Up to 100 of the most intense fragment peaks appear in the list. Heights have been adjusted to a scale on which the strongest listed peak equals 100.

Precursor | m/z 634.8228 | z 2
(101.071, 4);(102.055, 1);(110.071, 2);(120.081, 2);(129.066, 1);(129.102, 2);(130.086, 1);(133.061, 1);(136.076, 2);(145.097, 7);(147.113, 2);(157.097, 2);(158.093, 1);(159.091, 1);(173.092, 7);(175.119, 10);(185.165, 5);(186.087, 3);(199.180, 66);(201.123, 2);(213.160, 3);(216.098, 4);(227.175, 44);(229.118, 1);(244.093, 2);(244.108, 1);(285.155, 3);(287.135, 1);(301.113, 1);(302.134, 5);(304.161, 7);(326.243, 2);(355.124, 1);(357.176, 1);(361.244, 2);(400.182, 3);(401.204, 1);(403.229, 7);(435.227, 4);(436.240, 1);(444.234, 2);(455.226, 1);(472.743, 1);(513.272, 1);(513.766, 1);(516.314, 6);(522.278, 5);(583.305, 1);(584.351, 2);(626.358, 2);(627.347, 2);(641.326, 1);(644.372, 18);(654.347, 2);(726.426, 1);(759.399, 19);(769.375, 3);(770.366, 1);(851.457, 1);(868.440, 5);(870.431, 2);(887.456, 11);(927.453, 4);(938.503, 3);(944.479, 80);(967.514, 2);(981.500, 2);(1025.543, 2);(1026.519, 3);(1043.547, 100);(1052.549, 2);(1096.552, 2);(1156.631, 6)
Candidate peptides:
1. TAEVVDAFTTSK - 90%
Modified residues: none; Precursor mass error: +1.1 ppm; Matched intensity: 8%; Bonds covered: 8 of 11; Measured neutral mass: 1267.631 Da; Order taken from the database: T1-A2, T9-S11
Assignments: y1 at 147.113, y4 at 436.240, y5 at 583.305, y6 at 654.347, y7 at 769.375, y8 at 868.440, y9 at 967.514, y10 at 1096.552, b2 at 173.092, b3 at 302.134, b4 at 401.204, y1-H2O at 129.102, y1-NH3 at 130.086, a2 at 145.097, imm E at 102.055, imm F at 120.081
Probable co-eluting peptide: IIVGQDQLVER/2 at m/z 635.36, with y1 at 175.119, b2 at 227.175, y2 at 304.161, b3 at 326.243, y3 at 403.229, y4 at 516.314, y5 at 644.372, y6 at 759.399, y7 at 887.456, y8 at 944.479, y9 at 1043.547, y10 at 1156.631

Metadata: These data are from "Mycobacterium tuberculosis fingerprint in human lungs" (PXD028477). The study's record names Homo sapiens and Mycobacterium tuberculosis H37Rv. Conditions of this sample: material: exhaled breath condensate; extract: total protein, trypsin digest. Proteins were subjected to digestion with trypsin. The mass spectrometer used for acquisition was Q Exactive HF-X.